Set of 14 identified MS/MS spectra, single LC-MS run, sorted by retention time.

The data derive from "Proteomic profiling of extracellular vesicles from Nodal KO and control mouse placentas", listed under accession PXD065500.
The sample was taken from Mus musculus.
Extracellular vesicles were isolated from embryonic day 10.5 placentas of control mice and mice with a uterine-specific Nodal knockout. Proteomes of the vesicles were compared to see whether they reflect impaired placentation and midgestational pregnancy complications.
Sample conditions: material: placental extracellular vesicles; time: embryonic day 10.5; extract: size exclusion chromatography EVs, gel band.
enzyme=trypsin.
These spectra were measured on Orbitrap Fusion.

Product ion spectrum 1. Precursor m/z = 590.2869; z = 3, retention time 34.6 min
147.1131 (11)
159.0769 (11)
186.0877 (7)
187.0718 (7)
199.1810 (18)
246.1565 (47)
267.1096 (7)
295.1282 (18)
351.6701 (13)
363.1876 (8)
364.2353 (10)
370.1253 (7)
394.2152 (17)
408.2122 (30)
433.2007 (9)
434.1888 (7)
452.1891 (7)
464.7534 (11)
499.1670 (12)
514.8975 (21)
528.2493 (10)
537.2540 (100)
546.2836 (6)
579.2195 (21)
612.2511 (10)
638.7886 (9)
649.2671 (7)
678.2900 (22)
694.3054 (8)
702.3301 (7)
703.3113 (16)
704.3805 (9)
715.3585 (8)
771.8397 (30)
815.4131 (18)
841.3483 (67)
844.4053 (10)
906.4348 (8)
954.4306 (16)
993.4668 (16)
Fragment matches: 159.0769 int. EG-CO; 186.0877 int. GGA; 187.0718 int. EG; 199.1810 a(2); 246.1565 y(2); 267.1096 int. HE; 364.2353 b(3); 408.2122 b(8)++; 464.7534 b(9)++; 514.8975 y(14)+++; 546.2836 b(10)++; 579.2195 y(5); 638.7886 y(12)++; 678.2900 y(6); 694.3054 y(13)-H2O++; 703.3113 y(13)++; 771.8397 y(14)++; 815.4131 b(8); 841.3483 y(7); 954.4306 y(8)
Peptide call: LIHEGGAHIYVC[+58.0055]GDAR (fairly high)

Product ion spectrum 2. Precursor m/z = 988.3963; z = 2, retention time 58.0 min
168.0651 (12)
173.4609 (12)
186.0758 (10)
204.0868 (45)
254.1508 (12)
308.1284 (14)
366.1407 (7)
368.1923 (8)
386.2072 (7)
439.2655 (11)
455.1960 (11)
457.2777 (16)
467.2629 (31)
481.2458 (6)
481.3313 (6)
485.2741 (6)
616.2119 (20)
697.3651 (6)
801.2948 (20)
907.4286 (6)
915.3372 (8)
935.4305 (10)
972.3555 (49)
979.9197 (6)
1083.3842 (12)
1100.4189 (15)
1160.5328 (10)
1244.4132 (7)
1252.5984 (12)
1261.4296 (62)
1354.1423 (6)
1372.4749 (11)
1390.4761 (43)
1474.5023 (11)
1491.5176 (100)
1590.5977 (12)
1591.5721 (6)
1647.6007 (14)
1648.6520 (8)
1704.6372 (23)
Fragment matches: 254.1508 b(3)-H2O; 308.1284 y(2); 368.1923 b(5)-H2O; 386.2072 b(5); 455.1960 y(3); 457.2777 a(6); 467.2629 b(6)-H2O; 485.2741 b(6); 616.2119 y(4); 801.2948 y(6); 915.3372 y(7); 972.3555 y(8); 1083.3842 y(9)-NH3; 1100.4189 y(9); 1244.4132 y(10)-NH3; 1261.4296 y(10); 1372.4749 y(11)-H2O; 1390.4761 y(11); 1474.5023 y(12)-NH3; 1491.5176 y(12); 1590.5977 y(13); 1647.6007 y(14); 1704.6372 y(15)
Peptide call: GTLGGVTEC[+58.0055]QGNGQC[+58.0055]FC[+58.0055]K (fairly high)

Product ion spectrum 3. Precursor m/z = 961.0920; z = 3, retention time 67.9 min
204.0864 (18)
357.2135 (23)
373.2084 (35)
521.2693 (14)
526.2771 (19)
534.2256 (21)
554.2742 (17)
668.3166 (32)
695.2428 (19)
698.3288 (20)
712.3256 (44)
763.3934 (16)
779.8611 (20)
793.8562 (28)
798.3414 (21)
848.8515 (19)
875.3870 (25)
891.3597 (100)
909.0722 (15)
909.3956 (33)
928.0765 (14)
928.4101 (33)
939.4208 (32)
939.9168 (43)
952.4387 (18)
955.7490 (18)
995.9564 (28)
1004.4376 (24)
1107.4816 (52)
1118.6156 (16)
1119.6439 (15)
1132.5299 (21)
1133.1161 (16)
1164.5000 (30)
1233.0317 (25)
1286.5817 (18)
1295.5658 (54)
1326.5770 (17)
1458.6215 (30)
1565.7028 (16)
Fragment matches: 373.2084 y(3); 526.2771 a(5); 534.2256 y(4); 554.2742 b(5); 668.3166 b(6); 695.2428 y(5); 712.3256 b(12)++; 793.8562 b(13)++; 798.3414 y(12)++; 875.3870 b(14)++; 891.3597 y(7); 909.0722 y(21)+++; 909.3956 y(21)+++ 13C; 928.0765 y(22)+++; 928.4101 y(22)+++ 13C; 939.4208 b(15)++; 939.9168 b(15)++ 13C; 995.9564 b(16)++; 1004.4376 y(8); 1107.4816 y(17)++; 1164.5000 y(18)++; 1233.0317 y(19)++; 1286.5817 b(11); 1295.5658 y(10); 1458.6215 y(11)
Peptide call: VGPYHNPQETYHYYQLPVC[+58.0055]C[+58.0055]PEK (fairly high)

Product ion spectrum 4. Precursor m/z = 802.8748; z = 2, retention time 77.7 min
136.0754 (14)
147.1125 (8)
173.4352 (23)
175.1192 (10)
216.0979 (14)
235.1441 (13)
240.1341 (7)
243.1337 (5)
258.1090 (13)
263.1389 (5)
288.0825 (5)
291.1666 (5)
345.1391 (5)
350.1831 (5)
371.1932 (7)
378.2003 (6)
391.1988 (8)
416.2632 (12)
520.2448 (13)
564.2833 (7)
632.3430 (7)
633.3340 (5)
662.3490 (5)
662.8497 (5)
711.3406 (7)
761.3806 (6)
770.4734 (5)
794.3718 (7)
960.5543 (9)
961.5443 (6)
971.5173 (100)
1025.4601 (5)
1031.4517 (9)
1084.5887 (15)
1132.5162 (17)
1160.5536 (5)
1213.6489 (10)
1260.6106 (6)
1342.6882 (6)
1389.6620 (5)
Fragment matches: 147.1125 y(1); 216.0979 b(2); 258.1090 int. QE; 291.1666 y(3); 345.1391 b(3); 378.2003 y(4); 564.2833 y(5); 711.3406 y(6); 794.3718 precursor-NH3++; 971.5173 y(8); 1132.5162 y(9); 1260.6106 y(10); 1389.6620 y(11)
Peptide call: SQEKC[+58.0055]FLFWSGSK (fairly high)
Probable second peptide in the scan: YVQELPLETDGALR (2+, m/z 802.42): 175.1192 y(1); 263.1389 b(2); 391.1988 b(3); 416.2632 y(4); 520.2448 b(4); 632.3430 y(6); 633.3340 b(5); 761.3806 y(7); 1084.5887 y(10); 1213.6489 y(11)

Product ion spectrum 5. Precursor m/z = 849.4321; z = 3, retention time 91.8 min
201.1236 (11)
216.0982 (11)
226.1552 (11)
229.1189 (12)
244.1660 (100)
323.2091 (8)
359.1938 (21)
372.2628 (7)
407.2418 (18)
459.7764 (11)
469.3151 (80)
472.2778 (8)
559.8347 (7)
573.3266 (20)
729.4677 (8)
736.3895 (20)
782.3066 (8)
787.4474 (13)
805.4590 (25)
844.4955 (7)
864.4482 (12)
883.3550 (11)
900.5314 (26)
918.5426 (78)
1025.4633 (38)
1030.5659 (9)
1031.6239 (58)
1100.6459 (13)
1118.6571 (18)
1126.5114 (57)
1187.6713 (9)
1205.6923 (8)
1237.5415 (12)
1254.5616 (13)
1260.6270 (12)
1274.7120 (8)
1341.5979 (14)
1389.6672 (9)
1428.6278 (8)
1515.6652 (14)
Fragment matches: 201.1236 int. LS; 216.0982 int. SQ; 226.1552 y(2)-H2O; 229.1189 int. LD; 244.1660 y(2); 359.1938 y(3); 407.2418 b(4); 459.7764 b(9)++; 472.2778 y(4); 559.8347 b(11)++; 573.3266 y(5); 736.3895 y(6); 787.4474 b(8)-H2O; 805.4590 b(8); 864.4482 y(7); 900.5314 b(9)-H2O; 918.5426 b(9); 1025.4633 y(8); 1031.6239 b(10); 1100.6459 b(11)-H2O; 1118.6571 b(11); 1126.5114 y(9); 1187.6713 b(12)-H2O; 1205.6923 b(12); 1237.5415 y(10)-NH3; 1254.5616 y(10); 1274.7120 b(13)-H2O; 1341.5979 y(11); 1428.6278 y(12); 1515.6652 y(13)
Peptide call: GLVHPLSTLISSSQTC[+58.0055]QYTLDPK (fairly high)

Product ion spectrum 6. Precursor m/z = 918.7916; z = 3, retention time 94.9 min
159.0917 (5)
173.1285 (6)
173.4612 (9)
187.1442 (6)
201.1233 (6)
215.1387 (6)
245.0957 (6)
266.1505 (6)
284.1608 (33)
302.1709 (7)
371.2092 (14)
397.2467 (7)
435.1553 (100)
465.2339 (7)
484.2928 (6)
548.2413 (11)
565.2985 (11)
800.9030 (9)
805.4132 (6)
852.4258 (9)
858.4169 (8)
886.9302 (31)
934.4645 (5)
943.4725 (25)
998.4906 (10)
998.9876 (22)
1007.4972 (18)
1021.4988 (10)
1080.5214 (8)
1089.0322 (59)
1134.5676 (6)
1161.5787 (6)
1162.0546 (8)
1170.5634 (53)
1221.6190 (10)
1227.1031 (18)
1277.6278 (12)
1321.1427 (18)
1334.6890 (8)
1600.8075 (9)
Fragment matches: 173.1285 a(2); 187.1442 int. TL-CO; 201.1233 b(2); 215.1387 int. TL; 284.1608 b(3)-H2O; 302.1709 b(3); 397.2467 b(4)-H2O; 465.2339 int. STLY; 800.9030 y(13)++; 858.4169 y(14)++; 886.9302 y(15)++; 934.4645 y(7); 943.4725 y(16)++; 998.4906 y(17)-H2O++; 998.9876 y(17)-NH3++; 1007.4972 y(17)++; 1021.4988 y(8); 1080.5214 y(18)-NH3++; 1089.0322 y(18)++; 1162.0546 y(19)-NH3++; 1170.5634 y(19)++; 1221.6190 y(10); 1227.1031 y(20)++; 1277.6278 y(21)++; 1321.1427 y(22)++; 1334.6890 y(11); 1600.8075 y(13)
Peptide call: ISTLYYQLGDHELSLSEVREC[+58.0055]LK (fairly high)

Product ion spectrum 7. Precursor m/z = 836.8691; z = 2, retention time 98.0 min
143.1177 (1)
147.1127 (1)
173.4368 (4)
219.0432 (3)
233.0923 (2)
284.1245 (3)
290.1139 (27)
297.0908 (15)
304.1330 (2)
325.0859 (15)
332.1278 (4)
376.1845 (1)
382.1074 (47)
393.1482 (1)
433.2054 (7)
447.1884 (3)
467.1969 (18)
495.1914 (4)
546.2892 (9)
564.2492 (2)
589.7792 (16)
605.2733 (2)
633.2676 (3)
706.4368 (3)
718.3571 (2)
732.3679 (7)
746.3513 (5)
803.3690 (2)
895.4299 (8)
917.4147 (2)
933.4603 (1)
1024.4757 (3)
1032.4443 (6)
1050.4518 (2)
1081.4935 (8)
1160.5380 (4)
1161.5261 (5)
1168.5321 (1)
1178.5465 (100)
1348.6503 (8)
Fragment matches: 147.1127 y(1); 219.0432 int. C[+58.0055]G; 284.1245 int. PGE; 297.0908 a(2); 325.0859 b(2); 332.1278 int. C[+58.0055]GL; 376.1845 y(3); 382.1074 b(3); 433.2054 y(4); 447.1884 int. PGEY; 467.1969 a(4); 495.1914 b(4); 546.2892 y(5); 589.7792 y(10)++; 633.2676 int. PGEYW; 732.3679 y(6); 746.3513 int. PGEYWL; 895.4299 y(7); 1024.4757 y(8); 1081.4935 y(9); 1160.5380 y(10)-H2O; 1161.5261 y(10)-NH3; 1178.5465 y(10); 1348.6503 y(12)
Peptide call: YC[+58.0055]GLPGEYWLGNDK (fairly high)

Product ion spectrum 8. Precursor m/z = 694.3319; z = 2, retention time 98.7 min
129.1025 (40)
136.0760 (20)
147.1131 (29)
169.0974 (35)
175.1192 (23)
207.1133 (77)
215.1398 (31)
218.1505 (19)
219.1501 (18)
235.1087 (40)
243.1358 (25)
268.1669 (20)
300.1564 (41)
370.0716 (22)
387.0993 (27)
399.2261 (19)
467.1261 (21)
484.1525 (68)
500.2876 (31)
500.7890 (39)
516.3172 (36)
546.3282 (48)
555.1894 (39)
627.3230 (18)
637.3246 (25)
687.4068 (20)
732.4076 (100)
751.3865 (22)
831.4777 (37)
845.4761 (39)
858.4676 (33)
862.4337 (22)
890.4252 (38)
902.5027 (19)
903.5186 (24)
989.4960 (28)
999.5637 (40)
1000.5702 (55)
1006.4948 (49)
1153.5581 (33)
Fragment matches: 129.1025 y(1)-H2O; 147.1131 y(1); 207.1133 a(2); 235.1087 b(2); 300.1564 int. EVA; 687.4068 y(7); 845.4761 y(9); 1006.4948 y(10); 1153.5581 y(11)
Peptide call: SFFC[+58.0055]SAALEVAGK (fairly high)

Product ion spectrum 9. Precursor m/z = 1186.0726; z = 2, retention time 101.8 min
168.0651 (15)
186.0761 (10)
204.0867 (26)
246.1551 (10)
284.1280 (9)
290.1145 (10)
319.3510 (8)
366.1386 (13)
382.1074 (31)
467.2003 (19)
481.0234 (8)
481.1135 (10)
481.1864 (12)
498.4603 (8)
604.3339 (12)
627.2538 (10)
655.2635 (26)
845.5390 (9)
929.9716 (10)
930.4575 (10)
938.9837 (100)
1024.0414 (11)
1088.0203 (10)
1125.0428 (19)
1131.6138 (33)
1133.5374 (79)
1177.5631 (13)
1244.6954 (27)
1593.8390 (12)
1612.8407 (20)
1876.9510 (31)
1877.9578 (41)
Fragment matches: 284.1280 int. PGE; 382.1074 b(3); 604.3339 y(5); 929.9716 y(16)-H2O++; 930.4575 y(16)-NH3++; 938.9837 y(16)++; 1024.0414 y(18)++; 1131.6138 y(10); 1177.5631 precursor-NH3++; 1244.6954 y(11); 1593.8390 y(13); 1876.9510 y(16); 1877.9578 y(16) 13C
Peptide call: YC[+58.0055]GLPGEYWLGNDKISQLTR (fairly high)

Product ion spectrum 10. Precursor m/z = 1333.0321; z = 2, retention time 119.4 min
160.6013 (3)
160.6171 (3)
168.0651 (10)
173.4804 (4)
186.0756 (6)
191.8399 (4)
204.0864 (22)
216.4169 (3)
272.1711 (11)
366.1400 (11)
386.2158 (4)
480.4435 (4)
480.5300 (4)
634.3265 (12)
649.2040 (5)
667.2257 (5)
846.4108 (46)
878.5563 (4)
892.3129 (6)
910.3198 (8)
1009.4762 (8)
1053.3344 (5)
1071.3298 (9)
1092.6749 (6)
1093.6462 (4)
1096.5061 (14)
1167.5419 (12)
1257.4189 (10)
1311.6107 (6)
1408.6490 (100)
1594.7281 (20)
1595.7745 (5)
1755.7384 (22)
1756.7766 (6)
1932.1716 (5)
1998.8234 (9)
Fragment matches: 272.1711 y(2); 386.2158 y(3); 634.3265 y(5); 649.2040 b(6)-H2O; 667.2257 b(6); 846.4108 y(7); 892.3129 b(8)-H2O; 910.3198 b(8); 1009.4762 y(8); 1053.3344 b(9)-H2O; 1071.3298 b(9); 1096.5061 y(9); 1167.5419 y(10); 1257.4189 b(10); 1311.6107 y(12); 1408.6490 y(13); 1594.7281 y(14); 1755.7384 y(15); 1998.8234 y(17)
Peptide call: DGSDYEGWC[+58.0055]WPGSASYPDFTNPR (fairly high)

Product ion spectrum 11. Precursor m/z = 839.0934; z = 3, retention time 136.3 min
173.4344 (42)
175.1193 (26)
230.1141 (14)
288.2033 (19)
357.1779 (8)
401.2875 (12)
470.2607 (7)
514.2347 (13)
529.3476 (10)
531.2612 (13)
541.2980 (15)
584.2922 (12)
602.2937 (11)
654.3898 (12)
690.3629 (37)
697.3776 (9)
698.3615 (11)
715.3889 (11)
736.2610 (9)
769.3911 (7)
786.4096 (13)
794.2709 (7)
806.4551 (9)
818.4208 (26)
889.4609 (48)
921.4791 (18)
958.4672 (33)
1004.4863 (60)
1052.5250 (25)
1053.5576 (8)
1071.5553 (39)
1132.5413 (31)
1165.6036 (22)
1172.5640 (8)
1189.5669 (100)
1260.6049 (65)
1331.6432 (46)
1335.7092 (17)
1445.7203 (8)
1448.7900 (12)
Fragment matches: 175.1193 y(1); 288.2033 y(2); 357.1779 int. LAGD; 401.2875 y(3); 514.2347 b(5)-NH3; 529.3476 y(4); 531.2612 b(5); 584.2922 b(6)-H2O; 602.2937 b(6); 690.3629 y(5); 697.3776 b(7)-H2O; 698.3615 b(7)-NH3; 715.3889 b(7); 769.3911 b(8)-NH3; 818.4208 y(6); 889.4609 y(7); 958.4672 b(10); 1004.4863 y(8); 1071.5553 b(11); 1132.5413 y(9); 1189.5669 y(10); 1260.6049 y(11); 1331.6432 y(12)
Peptide call: ATMNLALAGDILAAGQDAQC[+58.0055]QLLR (fairly high)
Probable second peptide in the scan: TQLGLLMDGFNSLLR (2+, m/z 839.45): 230.1141 b(2); 806.4551 y(7); 921.4791 y(8); 1052.5250 y(9); 1165.6036 y(10); 1335.7092 y(12); 1448.7900 y(13)

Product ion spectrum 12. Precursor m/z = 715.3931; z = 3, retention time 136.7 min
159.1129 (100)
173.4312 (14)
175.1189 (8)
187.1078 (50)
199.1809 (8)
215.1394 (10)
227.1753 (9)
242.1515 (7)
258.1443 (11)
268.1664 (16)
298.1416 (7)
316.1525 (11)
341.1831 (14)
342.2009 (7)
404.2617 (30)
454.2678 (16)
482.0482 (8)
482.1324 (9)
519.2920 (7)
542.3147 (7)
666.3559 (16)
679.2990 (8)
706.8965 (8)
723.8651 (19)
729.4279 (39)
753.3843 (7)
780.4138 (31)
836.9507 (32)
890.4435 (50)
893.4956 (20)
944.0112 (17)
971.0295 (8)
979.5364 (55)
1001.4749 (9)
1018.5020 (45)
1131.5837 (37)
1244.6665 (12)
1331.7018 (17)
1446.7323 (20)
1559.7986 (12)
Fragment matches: 159.1129 a(2); 187.1078 b(2); 199.1809 int. LI-CO; 215.1394 int. TL; 227.1753 int. LI; 242.1515 int. LQ; 258.1443 b(3); 298.1416 int. LDS-H2O; 316.1525 int. LDS; 341.1831 b(4)-H2O; 342.2009 int. ILD; 404.2617 y(3); 454.2678 b(5)-H2O; 519.2920 y(4); 666.3559 y(11)++; 723.8651 y(12)++; 729.4279 y(6); 780.4138 y(13)++; 836.9507 y(14)++; 890.4435 y(7); 893.4956 y(15)++; 944.0112 y(16)++; 971.0295 y(17)-NH3++; 979.5364 y(17)++; 1001.4749 y(8)-NH3; 1018.5020 y(8); 1131.5837 y(9); 1244.6665 y(10); 1331.7018 y(11); 1446.7323 y(12); 1559.7986 y(13)
Peptide call: SVATLILDSLLQC[+58.0055]PIDTRK (fairly high)

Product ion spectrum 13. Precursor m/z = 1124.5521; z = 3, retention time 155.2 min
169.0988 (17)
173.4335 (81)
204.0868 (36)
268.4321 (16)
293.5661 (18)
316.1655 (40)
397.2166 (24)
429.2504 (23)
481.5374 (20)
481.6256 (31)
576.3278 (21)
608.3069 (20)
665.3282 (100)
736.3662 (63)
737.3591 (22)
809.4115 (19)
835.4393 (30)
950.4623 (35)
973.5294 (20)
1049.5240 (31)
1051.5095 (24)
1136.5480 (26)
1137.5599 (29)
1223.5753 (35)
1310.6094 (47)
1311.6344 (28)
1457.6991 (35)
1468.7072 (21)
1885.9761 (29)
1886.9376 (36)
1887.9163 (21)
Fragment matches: 169.0988 int. PA; 316.1655 int. PAF; 397.2166 y(3); 429.2504 int. PAFI; 576.3278 int. PAFIF; 608.3069 y(5); 665.3282 y(6); 736.3662 y(7); 737.3591 y(7) 13C; 809.4115 b(8)-H2O; 835.4393 y(8); 950.4623 y(9); 1049.5240 y(10); 1136.5480 y(11); 1137.5599 y(11) 13C; 1223.5753 y(12); 1310.6094 y(13); 1311.6344 y(13) 13C; 1457.6991 y(14); 1468.7072 b(14)-H2O; 1885.9761 y(18)
Peptide call: GTQNLLEAC[+58.0055]IQASVPAFIFSSSVDVAGPNSYK (fairly high)

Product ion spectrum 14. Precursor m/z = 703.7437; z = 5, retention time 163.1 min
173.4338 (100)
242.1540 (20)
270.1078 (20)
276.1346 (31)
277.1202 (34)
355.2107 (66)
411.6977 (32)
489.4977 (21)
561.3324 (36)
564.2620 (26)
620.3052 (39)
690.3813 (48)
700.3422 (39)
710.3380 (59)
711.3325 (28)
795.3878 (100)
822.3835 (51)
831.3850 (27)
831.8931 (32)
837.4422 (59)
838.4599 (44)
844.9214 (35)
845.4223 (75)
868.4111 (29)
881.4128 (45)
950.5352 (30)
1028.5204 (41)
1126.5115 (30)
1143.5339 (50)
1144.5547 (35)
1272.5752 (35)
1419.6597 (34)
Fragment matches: 242.1540 int. LQ; 276.1346 b(2); 277.1202 int. FE; 355.2107 y(3); 620.3052 b(6); 700.3422 y(6); 710.3380 y(12)++; 795.3878 y(14)++; 822.3835 b(8); 844.9214 y(15)++; 1028.5204 y(9); 1419.6597 y(12)
Peptide call: FQSSAVMALQEASEAYLVGLFEDTNLC[+58.0055]AIHAK (fairly high)